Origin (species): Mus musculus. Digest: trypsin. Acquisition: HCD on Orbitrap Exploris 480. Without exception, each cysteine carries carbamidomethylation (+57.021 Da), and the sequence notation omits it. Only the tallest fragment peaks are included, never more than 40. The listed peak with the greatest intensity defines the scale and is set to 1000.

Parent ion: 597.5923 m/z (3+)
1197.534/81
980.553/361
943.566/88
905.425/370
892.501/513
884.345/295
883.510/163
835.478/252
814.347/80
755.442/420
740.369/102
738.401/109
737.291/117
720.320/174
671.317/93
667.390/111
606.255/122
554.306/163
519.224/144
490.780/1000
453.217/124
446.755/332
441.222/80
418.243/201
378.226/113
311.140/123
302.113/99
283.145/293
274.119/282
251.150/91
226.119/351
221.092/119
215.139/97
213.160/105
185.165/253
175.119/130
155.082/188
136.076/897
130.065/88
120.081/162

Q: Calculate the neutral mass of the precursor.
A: It is 1789.755 Da, since (m/z − 1.00728) × 3 gives that value.

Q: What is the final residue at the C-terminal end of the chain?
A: Arginine, i.e. R.

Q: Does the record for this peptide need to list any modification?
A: Modifications to report: none.

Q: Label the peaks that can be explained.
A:
y1	175.119
y5	671.317
y7	905.425
y7++	453.217
y9	1197.534
y12++	720.320
y14++	814.347
b2	221.092
imm F	120.081
imm Y	136.076

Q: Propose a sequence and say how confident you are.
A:
1) YGMGGQYEPHFDFSR, 99%

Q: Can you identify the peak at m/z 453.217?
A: m/z 453.217 is due to y7++, that is, the last 7 residues (PHFDFSR), charge 2+.

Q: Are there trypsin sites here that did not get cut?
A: No missed sites.

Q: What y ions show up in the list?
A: y1, y5, y7, y9, y12 and y14.

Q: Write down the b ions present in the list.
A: b2.